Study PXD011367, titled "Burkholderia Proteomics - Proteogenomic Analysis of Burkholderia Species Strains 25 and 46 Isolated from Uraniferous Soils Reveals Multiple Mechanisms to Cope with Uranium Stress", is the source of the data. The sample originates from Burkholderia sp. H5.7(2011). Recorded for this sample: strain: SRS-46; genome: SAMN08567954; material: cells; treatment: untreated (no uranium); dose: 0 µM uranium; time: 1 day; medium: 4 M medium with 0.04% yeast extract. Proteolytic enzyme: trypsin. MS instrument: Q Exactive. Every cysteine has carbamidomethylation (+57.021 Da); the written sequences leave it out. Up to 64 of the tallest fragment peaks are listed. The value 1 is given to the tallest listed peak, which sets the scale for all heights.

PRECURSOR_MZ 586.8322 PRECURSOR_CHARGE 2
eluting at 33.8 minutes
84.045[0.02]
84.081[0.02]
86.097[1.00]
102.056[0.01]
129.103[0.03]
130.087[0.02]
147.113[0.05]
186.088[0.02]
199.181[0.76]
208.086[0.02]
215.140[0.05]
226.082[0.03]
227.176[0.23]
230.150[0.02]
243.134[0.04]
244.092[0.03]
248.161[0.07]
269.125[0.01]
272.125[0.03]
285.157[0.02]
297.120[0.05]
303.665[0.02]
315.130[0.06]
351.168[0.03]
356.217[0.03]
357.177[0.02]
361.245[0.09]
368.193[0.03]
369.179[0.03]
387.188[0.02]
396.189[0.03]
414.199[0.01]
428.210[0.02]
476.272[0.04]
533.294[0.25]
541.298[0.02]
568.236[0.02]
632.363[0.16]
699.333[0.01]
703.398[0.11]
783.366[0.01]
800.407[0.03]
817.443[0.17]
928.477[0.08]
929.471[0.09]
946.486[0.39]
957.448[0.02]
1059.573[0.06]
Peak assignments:
- y1, 147.113
- y2, 248.161
- y3, 361.245
- y4, 476.272
- y5, 533.294
- y6, 632.363
- y7, 703.398
- y8, 817.443
- y9, 946.486
- y10, 1059.573
- b2, 227.176
- b3, 356.217
- b5, 541.298
- y1-H2O, 129.103
- y1-NH3, 130.087
- y2-H2O, 230.150
- y9-H2O, 928.477
- a2, 199.181
- internal NA, 186.088
- internal LT, 215.140
- internal EN-H2O, 226.082
- internal IE, 243.134
- internal EN, 244.092
- internal VGD, 272.125
- internal NAV, 285.157
- internal ENA-H2O, 297.120
- internal ENA, 315.130
- internal IEN, 357.177
- internal GDLT, 387.188
- internal ENAV, 414.199
- immonium E-H2O, 84.045
- immonium K-NH3, 84.081
- immonium L/I, 86.097
- immonium E, 102.056
Assignment: IIENAVGDLTK
Est. probability: 99%
Alternative assignments: n/a
Formula: C51H89N13O18; Calculated mass: 1171.6449 Da; Precursor error: +4.3 ppm; Order taken from the database: none